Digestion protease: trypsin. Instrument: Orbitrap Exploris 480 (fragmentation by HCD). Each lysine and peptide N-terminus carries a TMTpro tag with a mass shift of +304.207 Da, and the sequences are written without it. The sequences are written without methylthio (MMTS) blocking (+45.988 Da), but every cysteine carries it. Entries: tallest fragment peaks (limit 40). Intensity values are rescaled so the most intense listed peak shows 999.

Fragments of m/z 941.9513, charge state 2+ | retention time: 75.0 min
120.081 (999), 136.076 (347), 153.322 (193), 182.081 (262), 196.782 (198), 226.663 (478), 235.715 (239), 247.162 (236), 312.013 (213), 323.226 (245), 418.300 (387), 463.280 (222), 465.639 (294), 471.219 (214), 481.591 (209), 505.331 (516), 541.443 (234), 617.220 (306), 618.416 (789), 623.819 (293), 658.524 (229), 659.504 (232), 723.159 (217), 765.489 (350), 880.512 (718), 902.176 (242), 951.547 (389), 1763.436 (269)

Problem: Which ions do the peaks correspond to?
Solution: immonium F at 120.081 | immonium Y at 136.076 | y1 at 182.081 | b1 at 418.300 | b2 at 505.331 | b3 at 618.416 | b4 at 765.489 | b5 at 880.512 | b6 at 951.547

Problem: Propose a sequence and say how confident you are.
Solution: LSIFDANESGFESY
Match probability: 0.99

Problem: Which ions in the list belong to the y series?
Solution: y1.